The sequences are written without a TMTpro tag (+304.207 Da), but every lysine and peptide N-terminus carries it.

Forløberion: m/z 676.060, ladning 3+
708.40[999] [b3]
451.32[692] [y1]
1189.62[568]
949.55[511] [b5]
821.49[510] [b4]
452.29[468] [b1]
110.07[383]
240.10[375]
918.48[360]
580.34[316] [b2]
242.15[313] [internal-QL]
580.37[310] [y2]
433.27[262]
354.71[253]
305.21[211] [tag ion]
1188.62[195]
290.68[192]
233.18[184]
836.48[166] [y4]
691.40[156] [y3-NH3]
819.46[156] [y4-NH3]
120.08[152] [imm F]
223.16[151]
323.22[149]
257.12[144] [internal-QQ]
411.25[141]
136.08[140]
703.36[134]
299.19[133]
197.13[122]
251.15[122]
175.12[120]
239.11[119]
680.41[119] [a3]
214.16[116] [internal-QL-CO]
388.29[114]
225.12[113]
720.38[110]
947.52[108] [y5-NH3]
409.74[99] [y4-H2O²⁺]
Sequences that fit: {"FQQLQLQQQEK": "99%"}
PTMs: only the fixed ones | Theoretical neutral mass: 2025.1504 Da | Bond coverage: 8 of 10 | Taxon: Mus musculus | Neutral mass: 2025.158 Da

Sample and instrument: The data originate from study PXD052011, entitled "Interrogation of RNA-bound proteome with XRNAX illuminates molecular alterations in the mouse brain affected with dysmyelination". The sample is from Mus musculus. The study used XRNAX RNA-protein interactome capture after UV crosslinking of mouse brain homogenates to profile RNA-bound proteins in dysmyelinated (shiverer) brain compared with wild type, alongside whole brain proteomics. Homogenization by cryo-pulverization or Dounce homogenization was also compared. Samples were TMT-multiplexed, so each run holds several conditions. Recorded for this sample: material: whole brain. Protein cleavage by trypsin. The mass spectrometer used was Q Exactive HF-X, with HCD as the fragmentation method.